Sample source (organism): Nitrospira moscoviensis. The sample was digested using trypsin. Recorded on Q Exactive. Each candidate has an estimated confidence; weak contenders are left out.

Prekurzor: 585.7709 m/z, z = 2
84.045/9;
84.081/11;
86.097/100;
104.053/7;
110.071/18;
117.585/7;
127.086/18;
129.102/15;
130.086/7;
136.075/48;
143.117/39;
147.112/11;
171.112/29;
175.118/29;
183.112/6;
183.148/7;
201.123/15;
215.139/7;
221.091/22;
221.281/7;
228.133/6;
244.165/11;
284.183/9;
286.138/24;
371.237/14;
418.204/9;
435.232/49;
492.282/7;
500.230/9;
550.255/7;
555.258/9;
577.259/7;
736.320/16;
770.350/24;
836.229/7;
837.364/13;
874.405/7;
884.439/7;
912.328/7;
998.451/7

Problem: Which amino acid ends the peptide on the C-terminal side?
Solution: R, that is, arginine.

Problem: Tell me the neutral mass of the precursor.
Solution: Multiplying (m/z − 1.00728) by 2 gives a neutral mass of 1169.527 Da.

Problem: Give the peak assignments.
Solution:
86.097,immonium L/I
136.075,immonium Y
143.117,int(GL-28)
171.112,int(GL)
175.118,y1
215.139,int(LT)
221.091,b2
418.204,y3-17
435.232,b4
550.255,y4
577.259,precursor-17^2
736.320,b7
837.364,y7

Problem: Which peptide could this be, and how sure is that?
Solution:
  YGLTADDPYR, very high, 99%

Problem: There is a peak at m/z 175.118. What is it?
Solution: The ion observed at m/z 175.118 is y1. It represents the last residue (R), charge 1+.